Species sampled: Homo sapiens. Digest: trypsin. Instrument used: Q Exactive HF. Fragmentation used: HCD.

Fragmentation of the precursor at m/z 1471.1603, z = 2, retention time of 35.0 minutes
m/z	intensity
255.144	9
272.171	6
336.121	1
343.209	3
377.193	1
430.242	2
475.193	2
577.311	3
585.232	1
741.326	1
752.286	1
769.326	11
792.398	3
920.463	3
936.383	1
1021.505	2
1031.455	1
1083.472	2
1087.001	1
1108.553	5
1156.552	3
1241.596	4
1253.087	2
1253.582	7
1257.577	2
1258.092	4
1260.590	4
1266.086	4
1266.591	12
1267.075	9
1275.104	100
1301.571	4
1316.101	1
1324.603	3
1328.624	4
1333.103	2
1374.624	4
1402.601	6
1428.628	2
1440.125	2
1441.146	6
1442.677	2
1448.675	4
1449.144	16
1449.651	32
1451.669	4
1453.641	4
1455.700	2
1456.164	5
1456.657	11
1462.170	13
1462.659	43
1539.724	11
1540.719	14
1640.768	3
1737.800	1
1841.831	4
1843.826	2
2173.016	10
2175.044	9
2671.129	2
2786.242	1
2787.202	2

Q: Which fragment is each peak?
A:
  272.171 y2 +PR
  343.209 y3 +A
  430.242 y4 +S
  577.311 y5 +F
  792.398 y7 +SQ
  920.463 y8 +Q
  1021.505 y9 +T
  1241.596 y11 +GY
  1328.624 y12 +S
  1442.677 y13 +N
  1539.724 y14 +P
  1640.768 y15 +T
  1841.831 y17 +SN
  2173.016 y20 +PSF
  1087.001 y20^2+
  1275.104 y23^2+ +GYR
  769.326 b7
  1301.571 b12
  1402.601 b13 +T
  255.144 y2-17
  1737.800 y16-17
  1156.552 y21-17^2+
  1266.086 y23-18^2+
  1266.591 y23-17^2+
  936.383 b9-17
  1083.472 b10-17
  741.326 b14-18^2+
  1462.170 precursor-18^2+
  1462.659 precursor-17^2+
  336.121 internal-GYD
  377.193 internal-GYR
  1540.719 y14 isotope

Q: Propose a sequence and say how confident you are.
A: GGYDGYRPSFSNTPNSGYTQSQFSAPR
Estimated confidence: 99%

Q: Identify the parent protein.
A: Caprin-1 (CAPRIN1, Q14444), residues 634 to 660.

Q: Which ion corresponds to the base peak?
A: The signal at m/z 1275.104 corresponds to y23^2+, namely the last 23 residues (GYRPSFSNTPNSGYTQSQFSAPR), charge 2+.

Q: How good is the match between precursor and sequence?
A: A theoretical m/z of 1471.1604 puts the error at -0.1 ppm.